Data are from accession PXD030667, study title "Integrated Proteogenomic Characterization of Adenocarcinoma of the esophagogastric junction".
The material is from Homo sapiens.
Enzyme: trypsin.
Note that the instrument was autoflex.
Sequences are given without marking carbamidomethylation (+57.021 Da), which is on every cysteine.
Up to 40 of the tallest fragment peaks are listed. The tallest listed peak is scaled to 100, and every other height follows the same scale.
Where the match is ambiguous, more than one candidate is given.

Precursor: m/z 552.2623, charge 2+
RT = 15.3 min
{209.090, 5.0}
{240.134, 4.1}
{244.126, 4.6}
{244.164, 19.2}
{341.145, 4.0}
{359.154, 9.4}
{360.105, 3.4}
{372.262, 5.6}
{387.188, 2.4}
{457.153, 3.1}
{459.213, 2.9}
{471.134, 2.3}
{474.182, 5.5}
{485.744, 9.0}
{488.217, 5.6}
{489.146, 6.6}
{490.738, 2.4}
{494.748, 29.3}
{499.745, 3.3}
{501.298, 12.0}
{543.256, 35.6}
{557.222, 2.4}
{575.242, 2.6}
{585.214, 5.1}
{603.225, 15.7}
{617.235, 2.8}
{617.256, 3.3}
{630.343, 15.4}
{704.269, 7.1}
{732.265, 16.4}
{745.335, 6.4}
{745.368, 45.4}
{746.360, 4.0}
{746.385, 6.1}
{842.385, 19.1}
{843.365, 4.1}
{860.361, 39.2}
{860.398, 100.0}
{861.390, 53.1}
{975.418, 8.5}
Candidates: {"DKDDEEKPK": "near certain, 99%"}
Formula: C45H74N12O20 | Matched intensity: 78% | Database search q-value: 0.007 | Neutral mass: 1102.510 Da
Ion assignments:
- y7, 860.398
- y6, 745.368
- b7, 860.361
- prec-H2O(2+), 543.256
- y8(2+), 494.748
- y2, 244.164
- y7-H2O, 842.385
- b6, 732.265
- b5, 603.225
- y5, 630.343
- y4, 501.298
- b3, 359.154
- y8-H2O(2+), 485.744
- a6, 704.269
- int DDEE, 489.146
- y3, 372.262
- b4, 474.182
- b5-H2O, 585.214
- b2, 244.126
- y7-NH3, 843.365
- b3-H2O, 341.145
- b4-NH3, 457.153
- int EEK, 387.188